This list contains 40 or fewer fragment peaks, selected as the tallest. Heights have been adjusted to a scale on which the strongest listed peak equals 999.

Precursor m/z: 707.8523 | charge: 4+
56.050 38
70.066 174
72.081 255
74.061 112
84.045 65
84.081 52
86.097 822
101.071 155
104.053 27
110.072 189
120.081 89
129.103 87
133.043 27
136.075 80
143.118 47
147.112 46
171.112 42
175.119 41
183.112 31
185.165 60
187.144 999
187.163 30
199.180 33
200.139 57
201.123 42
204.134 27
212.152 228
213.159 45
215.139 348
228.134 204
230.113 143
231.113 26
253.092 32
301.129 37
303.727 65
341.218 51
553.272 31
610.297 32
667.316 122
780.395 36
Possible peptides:
1. TLLNIYHDQTGLEAHDQVIGGGTYGR (0.60)
Precursor neutral mass: 2827.380 Da
Fragment ions: y1 = 175.119 | y5 = 553.272 | y6 = 610.297 | y7 = 667.316 | y8 = 780.395 | b2 = 215.139 | a1 = 74.061 | a2 = 187.144 | int(GL-CO) = 143.118 | int(GL) = 171.112 | int(VI-CO) = 185.165 | int(LN-CO) = 200.139 | int(VI) = 213.159 | int(LN) = 228.134 | int(QT) = 230.113 | int(HD) = 253.092 | int(YH) = 301.129 | int(LLN) = 341.218 | Imm-V = 72.081 | Imm-E-H2O = 84.045 | Imm-L/I = 86.097 | Imm-Q = 101.071 | Imm-H = 110.072 | Imm-Y = 136.075

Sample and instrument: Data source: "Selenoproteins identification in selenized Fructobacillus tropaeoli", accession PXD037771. Species sampled: Fructobacillus tropaeoli. Experimental condition: strain: CRL 2034; material: cell-free extract; medium: MRSf; time: 24 h growth; extract: size-exclusion chromatography selenium peak fraction, trypsin digest. The protease here was trypsin. Tandem mass spectra were obtained on Q Exactive HF by means of HCD fragmentation.